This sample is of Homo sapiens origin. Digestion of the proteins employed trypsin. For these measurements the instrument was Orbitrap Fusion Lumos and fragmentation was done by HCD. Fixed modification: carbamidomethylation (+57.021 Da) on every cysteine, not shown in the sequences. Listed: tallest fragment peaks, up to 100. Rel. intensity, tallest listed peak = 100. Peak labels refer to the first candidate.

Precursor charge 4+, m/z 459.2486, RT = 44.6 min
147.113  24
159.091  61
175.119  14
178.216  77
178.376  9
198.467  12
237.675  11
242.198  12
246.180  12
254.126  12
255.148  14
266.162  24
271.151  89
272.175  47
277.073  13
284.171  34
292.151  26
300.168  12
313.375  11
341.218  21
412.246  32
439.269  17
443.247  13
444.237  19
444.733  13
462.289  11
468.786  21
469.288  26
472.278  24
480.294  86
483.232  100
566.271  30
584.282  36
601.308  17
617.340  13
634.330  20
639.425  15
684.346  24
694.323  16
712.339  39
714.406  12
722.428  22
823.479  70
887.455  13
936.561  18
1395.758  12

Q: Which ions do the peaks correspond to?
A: 147.113 is y1; 284.171 is y2; 480.294 is y4; 722.428 is y5; 823.479 is y6; 412.246 is y6^2+; 936.561 is y7; 468.786 is y7^2+; 271.151 is b2; 483.232 is b4; 584.282 is b5; 712.339 is b6; 266.162 is y2-H2O; 617.340 is y9-NH3^2+; 254.126 is b2-NH3; 566.271 is b5-H2O; 694.323 is b6-H2O; 684.346 is a6; 272.175 is int. WI-CO; 300.168 is int. WI; 439.269 is int. K(gg)PV; 159.091 is imm W

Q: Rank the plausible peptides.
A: RNPDTQWITK(gg)PVHK
Posterior probability: 99%
Other candidates: none

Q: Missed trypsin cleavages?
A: Number missed: 1, directly after R1.

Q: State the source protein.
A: Large ribosomal subunit protein eL15 (RPL15, P61313), residues 144 to 157.